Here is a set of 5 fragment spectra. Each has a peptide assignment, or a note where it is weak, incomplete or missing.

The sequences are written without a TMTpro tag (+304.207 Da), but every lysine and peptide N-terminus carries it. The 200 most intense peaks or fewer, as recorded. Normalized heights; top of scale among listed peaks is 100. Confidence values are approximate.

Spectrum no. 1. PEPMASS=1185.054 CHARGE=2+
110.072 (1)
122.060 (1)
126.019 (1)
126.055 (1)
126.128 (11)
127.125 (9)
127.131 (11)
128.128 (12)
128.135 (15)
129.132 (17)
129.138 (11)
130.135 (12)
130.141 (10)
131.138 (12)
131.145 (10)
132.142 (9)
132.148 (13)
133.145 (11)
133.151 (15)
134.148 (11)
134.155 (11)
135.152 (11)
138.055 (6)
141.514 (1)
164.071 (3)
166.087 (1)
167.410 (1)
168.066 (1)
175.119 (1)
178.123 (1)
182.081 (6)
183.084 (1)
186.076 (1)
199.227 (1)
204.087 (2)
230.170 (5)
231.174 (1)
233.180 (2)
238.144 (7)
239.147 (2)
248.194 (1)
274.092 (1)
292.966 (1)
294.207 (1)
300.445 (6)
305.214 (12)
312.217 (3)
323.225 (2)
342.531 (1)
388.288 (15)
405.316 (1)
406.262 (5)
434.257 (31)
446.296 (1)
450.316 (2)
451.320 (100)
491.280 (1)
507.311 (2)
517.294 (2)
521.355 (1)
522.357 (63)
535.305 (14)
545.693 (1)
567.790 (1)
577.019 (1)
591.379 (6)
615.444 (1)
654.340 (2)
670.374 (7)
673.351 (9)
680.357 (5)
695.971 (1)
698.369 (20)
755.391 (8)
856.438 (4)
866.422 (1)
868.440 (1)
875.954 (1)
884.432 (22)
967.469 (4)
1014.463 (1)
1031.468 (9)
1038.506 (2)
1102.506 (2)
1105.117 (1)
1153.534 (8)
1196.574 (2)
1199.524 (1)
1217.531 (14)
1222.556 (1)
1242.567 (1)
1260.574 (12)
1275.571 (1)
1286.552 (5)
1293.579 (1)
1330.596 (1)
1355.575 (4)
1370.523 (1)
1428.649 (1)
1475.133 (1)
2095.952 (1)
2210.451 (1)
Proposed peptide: ENPDMANPSAM[Oxidation]S[Phospho]TTAK
Match probability: 0.35
Other possibilities: ENPDMANPS[Phospho]AM[Oxidation]STTAK, probability 0.15; ENPDMANPSAM[Oxidation]STT[Phospho]AK, probability 0.15; ENPDMANPSAM[Oxidation]ST[Phospho]TAK, probability 0.15; another sequence or form, probability 0.20
Identified fragments (best match): tag reporter (126.128); tag reporter (127.125); tag reporter (127.131); tag reporter (128.128); tag reporter (128.135); tag reporter (129.132); tag reporter (129.138); tag reporter (130.135); tag reporter (130.141); tag reporter (131.138); tag reporter (131.145); tag reporter (132.142); tag reporter (132.148); tag reporter (133.145); tag reporter (133.151); tag reporter (134.148); tag reporter (134.155); tag reporter (135.152); whole tag (305.214); a1 (406.262); b1 (434.257); y1 (451.320); y2 (522.357); y6 (1038.506); y8 (1196.574); b9-H2O (1242.567); b9 (1260.574)

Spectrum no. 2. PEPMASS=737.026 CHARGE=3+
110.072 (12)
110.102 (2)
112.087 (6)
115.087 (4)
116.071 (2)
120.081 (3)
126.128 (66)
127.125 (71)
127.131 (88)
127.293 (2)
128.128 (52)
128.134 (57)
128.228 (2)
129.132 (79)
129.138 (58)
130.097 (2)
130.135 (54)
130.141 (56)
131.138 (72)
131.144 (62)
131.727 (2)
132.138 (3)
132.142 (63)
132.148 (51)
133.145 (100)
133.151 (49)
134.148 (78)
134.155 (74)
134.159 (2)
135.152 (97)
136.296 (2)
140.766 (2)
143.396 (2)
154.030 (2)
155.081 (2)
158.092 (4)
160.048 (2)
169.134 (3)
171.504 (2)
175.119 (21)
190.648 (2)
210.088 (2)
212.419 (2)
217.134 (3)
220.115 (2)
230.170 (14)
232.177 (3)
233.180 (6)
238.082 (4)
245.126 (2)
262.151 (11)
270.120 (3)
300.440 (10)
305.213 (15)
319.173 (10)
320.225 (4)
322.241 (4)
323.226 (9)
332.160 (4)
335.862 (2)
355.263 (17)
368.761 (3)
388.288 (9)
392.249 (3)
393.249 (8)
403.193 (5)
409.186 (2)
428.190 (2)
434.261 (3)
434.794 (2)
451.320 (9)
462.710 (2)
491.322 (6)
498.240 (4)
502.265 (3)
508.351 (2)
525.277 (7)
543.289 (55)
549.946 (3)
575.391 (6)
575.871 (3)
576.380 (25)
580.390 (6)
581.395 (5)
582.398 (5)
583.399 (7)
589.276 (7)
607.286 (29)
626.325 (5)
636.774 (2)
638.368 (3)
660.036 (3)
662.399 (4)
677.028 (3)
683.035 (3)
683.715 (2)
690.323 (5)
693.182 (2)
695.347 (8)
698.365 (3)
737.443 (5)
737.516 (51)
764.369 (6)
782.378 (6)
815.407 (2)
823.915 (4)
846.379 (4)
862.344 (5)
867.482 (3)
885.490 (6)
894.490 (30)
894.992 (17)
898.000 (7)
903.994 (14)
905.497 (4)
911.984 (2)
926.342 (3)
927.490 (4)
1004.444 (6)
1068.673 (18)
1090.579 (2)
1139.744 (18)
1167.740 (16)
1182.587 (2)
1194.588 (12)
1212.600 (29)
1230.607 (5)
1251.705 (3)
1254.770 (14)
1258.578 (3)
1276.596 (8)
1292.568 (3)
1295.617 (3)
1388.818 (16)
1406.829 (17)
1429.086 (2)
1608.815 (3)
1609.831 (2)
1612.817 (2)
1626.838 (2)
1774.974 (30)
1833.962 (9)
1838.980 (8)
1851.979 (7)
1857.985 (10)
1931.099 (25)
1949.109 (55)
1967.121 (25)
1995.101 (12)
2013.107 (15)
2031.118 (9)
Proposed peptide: KPFSVSS[Phospho]T[Phospho]PTM[Oxidation]SR
Match probability: 0.90
Other possibilities: KPFSVS[Phospho]ST[Phospho]PTM[Oxidation]SR, probability 0.05
Identified fragments (best match): immonium R-NH3 (112.087); immonium F (120.081); tag reporter (126.128); tag reporter (127.125); tag reporter (127.131); tag reporter (128.128); tag reporter (128.134); tag reporter (129.132); tag reporter (129.138); tag reporter (130.135); tag reporter (130.141); tag reporter (131.138); tag reporter (131.144); tag reporter (132.138); tag reporter (132.142); tag reporter (132.148); tag reporter (133.145); tag reporter (133.151); tag reporter (134.148); tag reporter (134.155); tag reporter (134.159); tag reporter (135.152); y1-NH3 (158.092); y1 (175.119); y2-NH3 (245.126); y2 (262.151); whole tag (305.213); y3 (409.186); b3^2 (491.322); y5-CH4SO (543.289); y5-H2O (589.276); y5 (607.286); b7-H3PO4^2 (662.399); y6-H3PO4 (690.323); b4 (1068.673); a5 (1139.744); b5 (1167.740); b6 (1254.770)

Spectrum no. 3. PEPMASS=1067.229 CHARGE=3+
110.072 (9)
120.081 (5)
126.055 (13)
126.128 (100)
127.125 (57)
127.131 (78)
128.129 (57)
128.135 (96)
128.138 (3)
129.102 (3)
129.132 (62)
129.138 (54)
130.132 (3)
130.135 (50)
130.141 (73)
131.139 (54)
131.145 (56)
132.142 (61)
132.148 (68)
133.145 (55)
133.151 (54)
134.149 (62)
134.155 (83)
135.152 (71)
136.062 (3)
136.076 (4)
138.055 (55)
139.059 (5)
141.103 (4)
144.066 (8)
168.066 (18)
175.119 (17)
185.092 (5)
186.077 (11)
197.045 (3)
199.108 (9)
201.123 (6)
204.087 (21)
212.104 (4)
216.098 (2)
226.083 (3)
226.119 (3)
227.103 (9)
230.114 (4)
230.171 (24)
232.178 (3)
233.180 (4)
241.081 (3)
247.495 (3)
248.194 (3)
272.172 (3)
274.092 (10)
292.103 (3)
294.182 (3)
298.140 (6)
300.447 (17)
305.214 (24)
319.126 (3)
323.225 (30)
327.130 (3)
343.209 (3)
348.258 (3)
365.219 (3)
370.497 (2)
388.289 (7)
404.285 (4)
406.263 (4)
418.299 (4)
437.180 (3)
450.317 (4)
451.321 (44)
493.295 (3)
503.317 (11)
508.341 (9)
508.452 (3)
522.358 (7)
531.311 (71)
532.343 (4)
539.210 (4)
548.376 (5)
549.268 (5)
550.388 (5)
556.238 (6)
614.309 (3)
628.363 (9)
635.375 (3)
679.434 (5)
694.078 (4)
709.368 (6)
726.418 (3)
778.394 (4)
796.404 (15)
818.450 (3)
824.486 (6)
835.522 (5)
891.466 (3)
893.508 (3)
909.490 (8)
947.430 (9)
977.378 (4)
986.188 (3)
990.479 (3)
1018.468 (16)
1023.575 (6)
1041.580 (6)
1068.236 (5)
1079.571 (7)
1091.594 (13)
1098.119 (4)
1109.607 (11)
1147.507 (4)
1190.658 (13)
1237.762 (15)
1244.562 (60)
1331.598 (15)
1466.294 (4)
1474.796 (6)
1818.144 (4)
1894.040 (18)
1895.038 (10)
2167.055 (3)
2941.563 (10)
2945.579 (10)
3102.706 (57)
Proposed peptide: TSSESIISVPASSTSGS[Phospho]PSRVIYAK
Match probability: 0.35
Other possibilities: TSSESIISVPAS[Phospho]STSGSPSRVIYAK, probability 0.20; TSSESIISVPASS[Phospho]TSGSPSRVIYAK, probability 0.15; TSSESIISVPASSTS[Phospho]GSPSRVIYAK, probability 0.10; another sequence or form, probability 0.20
Identified fragments (best match): tag reporter (126.128); tag reporter (127.125); tag reporter (127.131); tag reporter (128.129); tag reporter (128.135); tag reporter (128.138); tag reporter (129.132); tag reporter (129.138); tag reporter (130.132); tag reporter (130.135); tag reporter (130.141); tag reporter (131.139); tag reporter (131.145); tag reporter (132.142); tag reporter (132.148); tag reporter (133.145); tag reporter (133.151); tag reporter (134.149); tag reporter (134.155); tag reporter (135.152); immonium Y (136.076); whole tag (305.214); b1 (406.263); y1 (451.321); b2 (493.295); y2 (522.358); b4 (709.368); b5-H2O (778.394); b5 (796.404); b6 (909.490); b8-H2O (1091.594); b8 (1109.607); b9-H2O (1190.658); y8 (1237.762); y16-H3PO4 (1894.040); y16-H3PO4 isotope (1895.038)

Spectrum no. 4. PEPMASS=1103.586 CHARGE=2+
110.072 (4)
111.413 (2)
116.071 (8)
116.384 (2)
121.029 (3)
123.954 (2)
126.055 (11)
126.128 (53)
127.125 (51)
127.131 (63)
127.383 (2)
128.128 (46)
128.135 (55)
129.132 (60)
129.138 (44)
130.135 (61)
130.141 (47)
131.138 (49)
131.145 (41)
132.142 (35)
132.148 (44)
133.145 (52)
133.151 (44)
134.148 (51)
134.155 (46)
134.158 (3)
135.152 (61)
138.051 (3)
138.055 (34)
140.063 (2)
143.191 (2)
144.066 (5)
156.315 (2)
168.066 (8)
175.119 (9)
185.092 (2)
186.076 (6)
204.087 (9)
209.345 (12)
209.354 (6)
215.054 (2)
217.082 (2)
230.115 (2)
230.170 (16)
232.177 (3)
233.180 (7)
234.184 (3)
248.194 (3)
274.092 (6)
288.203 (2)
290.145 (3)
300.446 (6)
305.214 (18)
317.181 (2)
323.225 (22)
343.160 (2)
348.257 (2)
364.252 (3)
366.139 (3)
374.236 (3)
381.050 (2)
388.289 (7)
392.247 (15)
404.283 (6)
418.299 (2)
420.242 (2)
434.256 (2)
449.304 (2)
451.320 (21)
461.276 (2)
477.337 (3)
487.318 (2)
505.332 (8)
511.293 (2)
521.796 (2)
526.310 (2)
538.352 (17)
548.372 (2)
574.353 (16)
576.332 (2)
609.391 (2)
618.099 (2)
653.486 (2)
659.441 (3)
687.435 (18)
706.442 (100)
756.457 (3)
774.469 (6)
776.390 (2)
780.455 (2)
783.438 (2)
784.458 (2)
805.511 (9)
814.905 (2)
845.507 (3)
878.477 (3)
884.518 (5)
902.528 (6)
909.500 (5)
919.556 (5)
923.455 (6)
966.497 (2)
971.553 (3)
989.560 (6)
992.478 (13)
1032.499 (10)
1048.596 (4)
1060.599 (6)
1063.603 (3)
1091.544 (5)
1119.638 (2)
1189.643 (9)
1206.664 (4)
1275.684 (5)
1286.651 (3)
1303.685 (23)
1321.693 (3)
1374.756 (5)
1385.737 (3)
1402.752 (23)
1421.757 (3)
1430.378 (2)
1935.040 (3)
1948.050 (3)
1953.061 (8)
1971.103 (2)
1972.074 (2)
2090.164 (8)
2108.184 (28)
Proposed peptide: SIS[Phospho]LSQSAENVPASK
Match probability: 0.98
Identified fragments: tag reporter (126.128); tag reporter (127.125); tag reporter (127.131); tag reporter (128.128); tag reporter (128.135); tag reporter (129.132); tag reporter (129.138); tag reporter (130.135); tag reporter (130.141); tag reporter (131.138); tag reporter (131.145); tag reporter (132.142); tag reporter (132.148); tag reporter (133.145); tag reporter (133.151); tag reporter (134.148); tag reporter (134.155); tag reporter (134.158); tag reporter (135.152); whole tag (305.214); internal ENV (343.160); a1 (364.252); b1 (392.247); y1 (451.320); a2 (477.337); b2-H2O (487.318); b2 (505.332); y2 (538.352); b3-H3PO4 (574.353); y3 (609.391); b4-H3PO4 (687.435); y4 (706.442); b5-H3PO4 (774.469); y5 (805.511); b6-H3PO4 (902.528); y6 (919.556); b7-H3PO4 (989.560); y7 (1048.596); b8-H3PO4 (1060.599); y8 (1119.638); b9-H3PO4 (1189.643); y9 (1206.664); b10-H3PO4 (1303.685); b11-H3PO4 (1402.752); y11 (1421.757)

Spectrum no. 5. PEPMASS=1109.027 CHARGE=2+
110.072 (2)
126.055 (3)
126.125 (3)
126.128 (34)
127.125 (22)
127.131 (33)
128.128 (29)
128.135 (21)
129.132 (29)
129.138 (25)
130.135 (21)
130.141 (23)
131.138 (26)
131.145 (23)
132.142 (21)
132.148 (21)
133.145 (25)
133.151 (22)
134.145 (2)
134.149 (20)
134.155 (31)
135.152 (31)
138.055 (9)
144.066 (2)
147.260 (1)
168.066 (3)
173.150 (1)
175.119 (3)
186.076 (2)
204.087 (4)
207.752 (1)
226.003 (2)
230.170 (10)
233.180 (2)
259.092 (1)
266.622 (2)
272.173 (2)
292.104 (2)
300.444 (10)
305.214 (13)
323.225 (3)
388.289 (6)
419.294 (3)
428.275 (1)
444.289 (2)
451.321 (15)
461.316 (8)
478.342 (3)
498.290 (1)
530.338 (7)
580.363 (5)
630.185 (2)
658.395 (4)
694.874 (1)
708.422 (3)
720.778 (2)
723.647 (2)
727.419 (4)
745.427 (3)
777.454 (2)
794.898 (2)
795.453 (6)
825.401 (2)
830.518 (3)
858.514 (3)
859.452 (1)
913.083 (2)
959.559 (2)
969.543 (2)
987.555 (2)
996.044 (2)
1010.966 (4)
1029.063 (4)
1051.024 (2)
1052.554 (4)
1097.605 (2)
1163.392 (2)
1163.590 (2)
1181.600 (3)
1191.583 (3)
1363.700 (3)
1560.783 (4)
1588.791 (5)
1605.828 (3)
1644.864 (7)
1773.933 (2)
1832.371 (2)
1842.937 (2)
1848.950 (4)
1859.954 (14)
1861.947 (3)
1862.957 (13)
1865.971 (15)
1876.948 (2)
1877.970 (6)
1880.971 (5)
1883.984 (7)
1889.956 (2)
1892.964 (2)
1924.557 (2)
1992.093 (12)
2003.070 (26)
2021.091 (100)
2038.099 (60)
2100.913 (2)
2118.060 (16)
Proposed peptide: RS[Phospho]QSIEQES[Phospho]QEK
Match probability: 0.70
Other possibilities: RS[Phospho]QS[Phospho]IEQESQEK, probability 0.20
Identified fragments (best match): tag reporter (126.125); tag reporter (126.128); tag reporter (127.125); tag reporter (127.131); tag reporter (128.128); tag reporter (128.135); tag reporter (129.132); tag reporter (129.138); tag reporter (130.135); tag reporter (130.141); tag reporter (131.138); tag reporter (131.145); tag reporter (132.142); tag reporter (132.148); tag reporter (133.145); tag reporter (133.151); tag reporter (134.145); tag reporter (134.149); tag reporter (134.155); tag reporter (135.152); whole tag (305.214); y1 (451.321); b1 (461.316); b2-H3PO4 (530.338); y2 (580.363); b3-H3PO4 (658.395); y3 (708.422); b4-H3PO4 (745.427); y4-H3PO4 (777.454); b4-H2O (825.401); b5-H3PO4 (858.514); b6-H3PO4 (987.555); y7-H3PO4 (1163.590); y9-H3PO4 (1363.700)

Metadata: The sample originates from Homo sapiens. Proteolysis: trypsin. For these measurements the instrument was Q Exactive HF-X. Multiply charged fragments may be listed at their singly charged m/z, since the data were charge-deconvoluted.